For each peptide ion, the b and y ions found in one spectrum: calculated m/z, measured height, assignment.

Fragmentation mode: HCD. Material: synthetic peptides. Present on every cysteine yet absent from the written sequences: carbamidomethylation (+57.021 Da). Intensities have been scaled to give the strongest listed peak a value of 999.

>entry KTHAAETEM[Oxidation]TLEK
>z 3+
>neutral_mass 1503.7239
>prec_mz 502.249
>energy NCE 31
       m/z  intensity        ion
================================
   147.113        549         y1
   184.108         60      b3 2+
   219.627        280      b4 2+
   230.150         60         b2
   255.145        410      b5 2+
   276.155        529         y2
   319.165         70      y5 2+
   319.666        649      b6 2+
   367.209        450         b3
   370.190        400      b7 2+
   383.686         50      y6 2+
   389.239        420         y3
   434.210        200      y7 2+
   434.712        300      b8 2+
   438.246        320         b4
   490.287        689         y4
   508.229        190      b9 2+
   509.283        270         b5
   558.753        180     b10 2+
   615.295         70     b11 2+
   637.323        999         y5
   638.326        729         b6
   679.816        150     b12 2+
   688.822        200     y12 2+
   739.373        160         b7
   766.365        689         y6
   867.413        769         y7
   868.416        450         b8
   996.455        240         y8
  1015.451         20         b9
  1067.493         80         y9
  1116.499         20        b10
  1138.530         50        y10
$$$$

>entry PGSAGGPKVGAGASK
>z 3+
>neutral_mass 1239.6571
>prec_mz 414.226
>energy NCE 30
       m/z  intensity        ion
================================
   147.113        250         y1
   155.081        180         b2
   234.145        280         y2
   242.114         70         b3
   305.182         30         y3
   326.674         30      b8 2+
   362.203         40         y4
   407.743         70      y9 2+
   427.194        100         b6
   433.241         40         y5
   436.253         40     y10 2+
   464.764        160     y11 2+
   490.262        430         y6
   500.283        140     y12 2+
   524.246         30         b7
   543.799        200     y13 2+
   572.309        999     y14 2+
   589.330        240         y7
   652.341         70         b8
   717.425         30         y8
   814.478         70         y9
   928.521         40        y11
$$$$

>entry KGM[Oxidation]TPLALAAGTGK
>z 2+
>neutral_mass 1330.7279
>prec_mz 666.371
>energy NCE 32
       m/z  intensity        ion
================================
   147.113        170         y1
   186.124        210         b2
   204.134        539         y2
   305.182        290         y3
   333.159        110         b3
   358.194         20      b7 2+
   362.203        450         y4
   414.736         90      b8 2+
   433.241        390         y5
   434.207        130         b4
   449.771         70     y10 2+
   450.255        120      b9 2+
   485.773         40     b10 2+
   500.295         30     y11 2+
   504.278        400         y6
   564.808         40     b12 2+
   593.318         30     b13 2+
   602.324         20     y13 2+
   617.362        250         y7
   644.344        140         b6
   688.399        240         y8
   715.381        190         b7
   801.483         90         y9
   828.465        190         b8
   898.536        999        y10
   970.539        110        b10
   999.583        220        y11
  1027.560         80        b11
  1128.608         70        b12
  1146.619         20        y12
  1185.630         50        b13
  1203.640        210        y13
$$$$

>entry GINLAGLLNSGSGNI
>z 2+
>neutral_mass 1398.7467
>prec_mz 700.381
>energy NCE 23
       m/z  intensity        ion
================================
   132.102         70         y1
   171.113         50         b2
   246.145        110         y2
   285.156        440         b3
   303.166         70         y3
   390.198         50         y4
   398.240        320         b4
   447.220        100         y5
   469.277        440         b5
   526.298        190         b6
   534.252        300         y6
   639.382        739         b7
   648.295        519         y7
   752.466        250         b8
   761.379        999         y8
   866.509         80         b9
   874.463        110         y9
   931.484        460        y10
   953.541         60        b10
  1002.521        310        y11
  1010.563         20        b11
  1097.595         50        b12
  1115.605         50        y12
  1154.616         40        b13
  1268.659         60        b14
$$$$

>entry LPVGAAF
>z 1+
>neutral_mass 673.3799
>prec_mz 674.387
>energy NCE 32
       m/z  intensity        ion
================================
   166.086        277         y1
   211.144        999         b2
   237.123        397         y2
   310.213        325         b3
   367.234        325         b4
   438.271        819         b5
   509.308        518         b6
   561.303        879         y6
$$$$

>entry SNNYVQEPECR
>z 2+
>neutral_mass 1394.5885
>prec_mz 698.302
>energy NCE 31
       m/z  intensity        ion
================================
   175.119         60         y1
   202.082        440         b2
   316.125        310         b3
   335.150        190         y2
   479.188        220         b4
   561.245        799         y4
   578.257         60         b5
   690.288        430         y5
   818.346        999         y6
   917.415        889         y7
  1080.478        360         y8
  1194.521        130         y9
$$$$

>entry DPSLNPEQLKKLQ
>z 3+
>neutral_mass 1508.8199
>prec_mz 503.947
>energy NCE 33
       m/z  intensity        ion
================================
   147.076        240         y1
   213.087        200         b2
   260.160         80         y2
   300.119        150         b3
   315.221         20      y5 2+
   379.250         20      y6 2+
   388.255         90         y3
   413.203         20         b4
   443.771         40      y7 2+
   492.298        999      y8 2+
   516.350        100         y4
   527.246         60         b5
   549.319        460      y9 2+
   605.861        150     y10 2+
   629.434         70         y5
   649.377        350     y11 2+
   682.383         10     b12 2+
   697.904         20     y12 2+
   757.493         60         y6
   886.536         20         y7
   983.588        110         y8
  1097.631         10         y9
$$$$

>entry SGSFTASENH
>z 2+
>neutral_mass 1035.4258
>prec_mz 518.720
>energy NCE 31
       m/z  intensity        ion
================================
   145.061        240         b2
   156.077        390         y1
   232.093        370         b3
   270.120        250         y2
   329.643         10      y6 2+
   379.161         40         b4
   399.162        110         y3
   403.177         60      y7 2+
   480.209         50         b5
   486.194        490         y4
   557.231        689         y5
   658.279        999         y6
   805.348        300         y7
   892.380        110         y8
   949.401         40         y9
$$$$